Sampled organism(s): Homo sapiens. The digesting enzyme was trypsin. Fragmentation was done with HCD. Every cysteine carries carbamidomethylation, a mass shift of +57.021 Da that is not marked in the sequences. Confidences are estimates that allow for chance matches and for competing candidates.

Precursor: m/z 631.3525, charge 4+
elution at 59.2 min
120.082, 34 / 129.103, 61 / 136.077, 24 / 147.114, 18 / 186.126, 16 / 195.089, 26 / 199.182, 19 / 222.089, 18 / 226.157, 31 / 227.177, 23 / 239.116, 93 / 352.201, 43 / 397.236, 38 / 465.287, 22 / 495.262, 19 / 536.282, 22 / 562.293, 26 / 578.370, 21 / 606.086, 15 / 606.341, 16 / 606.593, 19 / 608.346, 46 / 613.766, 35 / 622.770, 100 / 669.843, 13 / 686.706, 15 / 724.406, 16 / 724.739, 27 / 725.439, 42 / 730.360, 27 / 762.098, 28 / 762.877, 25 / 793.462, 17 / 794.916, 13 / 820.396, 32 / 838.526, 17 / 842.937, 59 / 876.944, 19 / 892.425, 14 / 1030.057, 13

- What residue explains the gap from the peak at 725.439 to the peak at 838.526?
  Gap of 113.087 observed, consistent with residue mass 113.084 for leucine or isoleucine (L/I).

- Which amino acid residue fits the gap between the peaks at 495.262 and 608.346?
  The step is 113.084; leucine or isoleucine (L/I) has residue mass 113.084 and matches it.

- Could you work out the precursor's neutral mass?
  From (m/z − 1.00728) × 4 we get 2521.381 Da.

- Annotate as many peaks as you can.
  m/z 147.114: y1 +K
m/z 495.262: y4 +SNF
m/z 608.346: y5 +L
m/z 793.462: y7 +GK
m/z 397.236: y7++
m/z 536.282: y9++ +YD
m/z 730.360: y13++
m/z 842.937: y15++ +PK
m/z 562.293: y15+++
m/z 686.706: y18+++ +LFL
m/z 724.406: y19+++ +L
m/z 762.098: y20+++ +I
m/z 606.086: y21++++ +H
m/z 239.116: b2 +TH
m/z 352.201: b3 +I
m/z 465.287: b4 +L
m/z 578.370: b5 +L
m/z 725.439: b6 +F
m/z 838.526: b7 +L
m/z 129.103: y1-H2O
m/z 186.126: int(GK)
m/z 199.182: int(IL-CO)
m/z 226.157: int(PK)
m/z 227.177: int(IL)
m/z 120.082: F immonium
m/z 136.077: Y immonium
m/z 606.341: y21++++ 13C
m/z 606.593: y21++++ 13C2
m/z 724.739: y19+++ 13C

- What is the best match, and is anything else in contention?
  THILLFLPKSVSDYDGKLSNFK (prob. 99%)